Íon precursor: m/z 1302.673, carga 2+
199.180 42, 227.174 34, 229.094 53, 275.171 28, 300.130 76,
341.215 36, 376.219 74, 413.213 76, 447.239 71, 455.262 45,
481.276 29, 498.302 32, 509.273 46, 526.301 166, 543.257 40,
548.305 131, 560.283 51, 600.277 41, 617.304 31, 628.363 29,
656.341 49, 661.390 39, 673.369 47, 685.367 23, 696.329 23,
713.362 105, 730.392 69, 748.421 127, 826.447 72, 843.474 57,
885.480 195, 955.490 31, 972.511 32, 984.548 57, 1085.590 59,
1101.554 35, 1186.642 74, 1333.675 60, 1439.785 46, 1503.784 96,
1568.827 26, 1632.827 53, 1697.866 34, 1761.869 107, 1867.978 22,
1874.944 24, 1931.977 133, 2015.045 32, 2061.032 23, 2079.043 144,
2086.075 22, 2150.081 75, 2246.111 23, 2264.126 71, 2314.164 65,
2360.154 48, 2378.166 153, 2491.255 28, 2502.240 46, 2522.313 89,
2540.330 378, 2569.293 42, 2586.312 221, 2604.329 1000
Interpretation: IINNAFGIEEGLM(+15.99)TTVHSITATQK (secure, 99%)
Elemental formula: C113H186N30O38S | Monoisotopic mass: 2603.3265 Da | Explained intensity: 79%
Ion assignments:
199.180 42 <a2>, 227.174 34 <b2>, 229.094 53 <internal NN>, 275.171 28 <y2>, 300.130 76 <internal NNA>,
341.215 36 <b3>, 376.219 74 <y3>, 413.213 76 <internal INNA>, 447.239 71 <unassigned>, 455.262 45 <b4>,
481.276 29 <unassigned>, 498.302 32 <a5>, 509.273 46 <b5-NH3>, 526.301 166 <b5>, 543.257 40 <unassigned>,
548.305 131 <y5>, 560.283 51 <unassigned>, 600.277 41 <unassigned>, 617.304 31 <unassigned>, 628.363 29 <unassigned>,
656.341 49 <b6-NH3>, 661.390 39 <y6>, 673.369 47 <b6>, 685.367 23 <unassigned>, 696.329 23 <unassigned>,
713.362 105 <b7-NH3>, 730.392 69 <b7>, 748.421 127 <y7>, 826.447 72 <b8-NH3>, 843.474 57 <b8>,
885.480 195 <y8>, 955.490 31 <b9-NH3>, 972.511 32 <b9>, 984.548 57 <y9>, 1085.590 59 <y10>,
1101.554 35 <b10>, 1186.642 74 <y11>, 1333.675 60 <y12>, 1439.785 46 <y14-CH4SO>, 1503.784 96 <y14>,
1568.827 26 <y15-CH4SO>, 1632.827 53 <y15>, 1697.866 34 <y16-CH4SO>, 1761.869 107 <y16>, 1867.978 22 <y18-CH4SO>,
1874.944 24 <y17>, 1931.977 133 <y18>, 2015.045 32 <y19-CH4SO>, 2061.032 23 <y19-H2O>, 2079.043 144 <y19>,
2086.075 22 <y20-CH4SO>, 2150.081 75 <y20>, 2246.111 23 <y21-H2O>, 2264.126 71 <y21>, 2314.164 65 <y22-CH4SO>,
2360.154 48 <y22-H2O>, 2378.166 153 <y22>, 2491.255 28 <y23>, 2502.240 46 <unassigned>, 2522.313 89 <unassigned>,
2540.330 378 <unassigned>, 2569.293 42 <unassigned>, 2586.312 221 <unassigned>, 2604.329 1000 <p>

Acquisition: Proteins were digested with trypsin.